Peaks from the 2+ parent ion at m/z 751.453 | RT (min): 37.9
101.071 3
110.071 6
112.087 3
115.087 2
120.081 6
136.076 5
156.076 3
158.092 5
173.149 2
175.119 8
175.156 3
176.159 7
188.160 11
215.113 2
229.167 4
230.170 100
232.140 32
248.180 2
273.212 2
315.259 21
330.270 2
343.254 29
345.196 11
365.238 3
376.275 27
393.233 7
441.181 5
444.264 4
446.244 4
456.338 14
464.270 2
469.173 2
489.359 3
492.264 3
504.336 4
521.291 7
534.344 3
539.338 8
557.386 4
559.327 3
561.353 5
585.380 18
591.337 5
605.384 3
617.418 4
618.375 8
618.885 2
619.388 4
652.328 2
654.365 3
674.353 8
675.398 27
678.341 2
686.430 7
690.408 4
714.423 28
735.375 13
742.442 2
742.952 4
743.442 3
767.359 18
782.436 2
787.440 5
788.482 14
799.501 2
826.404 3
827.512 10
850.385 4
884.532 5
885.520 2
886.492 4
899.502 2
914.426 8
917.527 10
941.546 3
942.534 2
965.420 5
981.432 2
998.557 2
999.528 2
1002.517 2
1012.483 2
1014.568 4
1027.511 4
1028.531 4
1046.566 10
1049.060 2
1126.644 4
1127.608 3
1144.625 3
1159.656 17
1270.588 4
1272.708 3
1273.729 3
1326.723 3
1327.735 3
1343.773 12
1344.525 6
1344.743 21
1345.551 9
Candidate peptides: {"[TMT6plex]-ILEEIGGGQK[TMT6plex]": 0.99}
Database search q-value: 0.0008
Species: Homo sapiens
Measured neutral mass: 1500.891 Da
Peptide ends: one end was not made by the enzyme
Annotated peaks:
* 230.170 = tag ion
* 343.254 = b1
* 714.423 = b4
* 376.275 = y1
* 675.398 = y5
* 315.259 = a1
* 585.380 = b3
* 1159.656 = y9
* 788.482 = y6
* 456.338 = b2
* 1046.566 = y8
* 917.527 = y7
* 827.512 = b5
* 618.375 = y4
* 686.430 = a4
* 561.353 = y3
* 884.532 = b6
* 557.386 = a3
* 504.336 = y2
* 742.952 = p-NH3 2+
* 1126.644 = b9
* 941.546 = b7
* 101.071 = immonium Q
* 998.557 = b8
* 742.442 = p-H2O 2+
* 899.502 = y7-H2O

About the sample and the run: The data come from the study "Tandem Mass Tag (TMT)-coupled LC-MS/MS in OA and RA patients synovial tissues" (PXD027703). Sample source (organism): Homo sapiens. Conditions of this sample: run type: fraction series; material: synovial tissue; mixed groups: rheumatoid arthritis pools and osteoarthritis pools; extract: high pH reversed-phase peptide fraction. Peptides were generated by digestion with trypsin. The instrument was Q Exactive, and the fragmentation method was HCD.